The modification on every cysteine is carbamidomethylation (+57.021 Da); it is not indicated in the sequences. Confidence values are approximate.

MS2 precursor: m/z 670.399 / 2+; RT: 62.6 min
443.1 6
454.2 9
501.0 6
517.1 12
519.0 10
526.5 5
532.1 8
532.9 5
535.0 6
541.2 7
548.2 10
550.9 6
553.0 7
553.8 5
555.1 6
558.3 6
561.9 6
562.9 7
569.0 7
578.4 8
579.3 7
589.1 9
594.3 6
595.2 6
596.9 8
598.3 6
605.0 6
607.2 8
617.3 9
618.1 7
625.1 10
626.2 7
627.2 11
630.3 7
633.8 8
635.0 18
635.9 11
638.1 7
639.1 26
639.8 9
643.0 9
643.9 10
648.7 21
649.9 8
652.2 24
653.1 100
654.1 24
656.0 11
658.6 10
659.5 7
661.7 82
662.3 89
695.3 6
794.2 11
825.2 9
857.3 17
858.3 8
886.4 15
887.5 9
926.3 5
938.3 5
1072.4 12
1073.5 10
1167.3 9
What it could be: {"[Delta:H(2)C(2)]-KLADSGLNIIAAK": "tentative, 40%"}
Fragment assignments: 662.3 -> precursor-NH3^2, 661.7 -> precursor-H2O^2, 886.4 -> y9, 1072.4 -> y11, 1073.5 -> y11 13C, 825.2 -> b8, 887.5 -> y9 13C, 454.2 -> b4, 541.2 -> b5, 598.3 -> b6, 938.3 -> b9

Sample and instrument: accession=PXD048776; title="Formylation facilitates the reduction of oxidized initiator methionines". The sample derives from Escherichia coli. Sample details: method: C18 nanoLC, Orbitrap Fusion Lumos, positive mode, DDA CID. The sample was digested using trypsin. Fragmented using CID. Fragment masses are of low resolution, good to about 0.5 m/z.